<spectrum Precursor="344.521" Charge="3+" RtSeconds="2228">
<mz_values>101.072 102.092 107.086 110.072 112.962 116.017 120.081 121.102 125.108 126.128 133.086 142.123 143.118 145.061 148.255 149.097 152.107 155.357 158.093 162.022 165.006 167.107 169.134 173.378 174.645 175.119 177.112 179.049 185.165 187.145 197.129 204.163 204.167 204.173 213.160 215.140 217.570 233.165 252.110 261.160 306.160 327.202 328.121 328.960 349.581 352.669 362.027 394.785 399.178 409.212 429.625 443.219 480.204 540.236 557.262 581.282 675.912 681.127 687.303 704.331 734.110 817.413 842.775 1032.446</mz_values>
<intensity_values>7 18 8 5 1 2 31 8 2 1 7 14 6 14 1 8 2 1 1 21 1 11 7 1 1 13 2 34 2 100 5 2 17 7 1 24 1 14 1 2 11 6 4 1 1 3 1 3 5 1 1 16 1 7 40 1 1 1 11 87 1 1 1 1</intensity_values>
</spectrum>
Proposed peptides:
- ITLFNHMR: near certain
Modifications: none
Elemental formula: C46H74N14O11S
Share of listed intensity explained: 62%
Cleavages seen: 6 of 7
Source protein: Zinc finger protein 658 (ZNF658, Q5TYW1)
Location: 255-262
Measured neutral mass: 1030.541 Da
Residues whose order the peaks leave open: I1-T2
Annotation:
mz,ion
187.15,a2
704.33,y5
557.26,y4
120.08,imm F
215.14,b2
443.22,y3
233.17,int LF-CO
175.12,y1
687.30,y5-NH3
306.16,y2
540.24,y4-NH3
197.13,b2-H2O
110.07,imm H
399.18,int FNH
352.67,y5++
261.16,int LF
252.11,int NH
817.41,y6
158.09,y1-NH3
409.21,y6++

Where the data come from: Sampled organism(s): Homo sapiens. Digestion: trypsin. Precursors were fragmented using HCD.